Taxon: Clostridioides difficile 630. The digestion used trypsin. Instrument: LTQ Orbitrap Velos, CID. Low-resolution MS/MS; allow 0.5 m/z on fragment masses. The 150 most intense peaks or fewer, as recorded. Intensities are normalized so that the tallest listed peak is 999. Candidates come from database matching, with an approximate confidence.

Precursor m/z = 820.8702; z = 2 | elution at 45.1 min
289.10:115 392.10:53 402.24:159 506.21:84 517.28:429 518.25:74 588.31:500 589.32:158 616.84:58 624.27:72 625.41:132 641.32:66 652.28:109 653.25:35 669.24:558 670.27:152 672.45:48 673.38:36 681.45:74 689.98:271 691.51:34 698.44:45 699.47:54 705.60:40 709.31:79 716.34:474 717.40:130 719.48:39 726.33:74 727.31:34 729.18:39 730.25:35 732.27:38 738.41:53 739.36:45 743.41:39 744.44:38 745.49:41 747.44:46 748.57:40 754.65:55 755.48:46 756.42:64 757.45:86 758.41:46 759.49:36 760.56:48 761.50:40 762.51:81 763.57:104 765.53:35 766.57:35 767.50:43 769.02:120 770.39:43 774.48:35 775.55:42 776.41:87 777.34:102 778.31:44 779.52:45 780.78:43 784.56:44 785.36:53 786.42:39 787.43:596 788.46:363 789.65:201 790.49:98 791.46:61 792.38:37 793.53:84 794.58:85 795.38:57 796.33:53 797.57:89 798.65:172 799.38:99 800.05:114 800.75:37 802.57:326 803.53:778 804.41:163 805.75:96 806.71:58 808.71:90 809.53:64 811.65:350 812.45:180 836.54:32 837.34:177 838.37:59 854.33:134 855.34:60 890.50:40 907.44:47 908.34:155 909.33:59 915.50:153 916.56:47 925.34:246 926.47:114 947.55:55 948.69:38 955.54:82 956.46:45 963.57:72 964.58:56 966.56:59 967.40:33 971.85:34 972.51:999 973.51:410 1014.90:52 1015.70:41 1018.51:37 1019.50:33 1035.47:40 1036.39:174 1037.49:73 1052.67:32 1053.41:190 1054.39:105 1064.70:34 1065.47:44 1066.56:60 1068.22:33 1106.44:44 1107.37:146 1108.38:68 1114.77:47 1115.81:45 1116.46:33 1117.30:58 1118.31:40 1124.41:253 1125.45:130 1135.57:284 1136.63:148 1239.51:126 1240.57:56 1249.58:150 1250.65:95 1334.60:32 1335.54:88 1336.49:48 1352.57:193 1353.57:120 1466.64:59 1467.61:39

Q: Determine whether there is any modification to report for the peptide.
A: None.

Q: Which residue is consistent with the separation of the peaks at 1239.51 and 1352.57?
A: With a residue mass of 113.08, leucine or isoleucine (L/I) matches the gap of 113.06.

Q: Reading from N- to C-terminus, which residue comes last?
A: It is arginine (R).

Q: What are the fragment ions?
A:
289.10  y2
402.24  y3
517.28  y4
588.31  y5
716.34  y6
787.43  y7
915.50  y8
972.51  y9
1135.57  y10
1249.58  y11
625.41  y11++
689.98  y12++
763.57  y13++
392.10  b3
506.21  b4
669.24  b5
726.33  b6
854.33  b7
925.34  b8
1053.41  b9
1124.41  b10
1239.51  b11
1352.57  b12
1466.64  b13
770.39  y7-NH3
652.28  b5-NH3
709.31  b6-NH3
837.34  b7-NH3
907.44  b8-H2O
908.34  b8-NH3
1035.47  b9-H2O
1036.39  b9-NH3
1106.44  b10-H2O
1107.37  b10-NH3
1334.60  b12-H2O
1335.54  b12-NH3
641.32  a5
811.65  p-H2O++
518.25  y4 M+1
589.32  y5 M+1
653.25  b5-NH3 M+1
670.27  b5 M+1
717.40  y6 M+1
727.31  b6 M+1
788.46  y7 M+1
838.37  b7-NH3 M+1
855.34  b7 M+1
909.33  b8-NH3 M+1
916.56  y8 M+1
926.47  b8 M+1
973.51  y9 M+1
1037.49  b9-NH3 M+1
1054.39  b9 M+1
1108.38  b10-NH3 M+1
1125.45  b10 M+1
1136.63  y10 M+1
1240.57  b11 M+1
1250.65  y11 M+1
1336.49  b12-NH3 M+1
1353.57  b12 M+1
1467.61  b13 M+1

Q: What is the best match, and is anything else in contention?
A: DFENYGQAQADINR
Probability: 99%

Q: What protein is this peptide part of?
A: Alpha-1,4 glucan phosphorylase (glgP, Q18A78), residues 760 to 773.